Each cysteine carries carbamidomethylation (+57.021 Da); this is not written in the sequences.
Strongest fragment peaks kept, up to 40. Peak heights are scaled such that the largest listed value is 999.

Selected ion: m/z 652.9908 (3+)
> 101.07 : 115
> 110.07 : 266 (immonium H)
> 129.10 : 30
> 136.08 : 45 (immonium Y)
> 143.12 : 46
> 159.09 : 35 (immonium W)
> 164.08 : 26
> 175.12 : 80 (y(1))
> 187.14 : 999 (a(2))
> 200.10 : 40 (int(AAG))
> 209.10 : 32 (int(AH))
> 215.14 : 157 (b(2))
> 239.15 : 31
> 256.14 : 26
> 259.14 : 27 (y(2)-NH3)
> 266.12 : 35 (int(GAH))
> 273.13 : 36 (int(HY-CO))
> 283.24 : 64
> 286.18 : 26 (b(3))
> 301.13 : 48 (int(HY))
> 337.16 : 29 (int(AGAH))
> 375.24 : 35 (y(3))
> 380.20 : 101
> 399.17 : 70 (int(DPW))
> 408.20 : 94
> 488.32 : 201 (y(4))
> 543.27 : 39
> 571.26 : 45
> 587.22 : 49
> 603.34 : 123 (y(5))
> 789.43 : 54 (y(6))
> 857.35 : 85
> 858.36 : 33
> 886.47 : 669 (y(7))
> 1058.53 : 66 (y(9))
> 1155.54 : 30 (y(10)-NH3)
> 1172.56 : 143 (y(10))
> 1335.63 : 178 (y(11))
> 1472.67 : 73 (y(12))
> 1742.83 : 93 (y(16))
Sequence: TIAAGAHYNGDPWDIVTR
Match confidence: very high
Alternatives: none
PTMs: none; Elemental formula: C87H129N25O27; Theoretical neutral mass: 1955.9490 Da; Share of listed intensity explained: 82%; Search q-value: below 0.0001; Measured neutral mass: 1955.951 Da; Residues the ladder does not order: T1-I2, A4-A6, G10-D11, V16-T17

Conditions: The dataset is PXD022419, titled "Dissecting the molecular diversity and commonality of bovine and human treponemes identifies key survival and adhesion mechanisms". Experimental condition: material: cell pellet. Protein digestion was performed with trypsin. Data were collected on Q Exactive.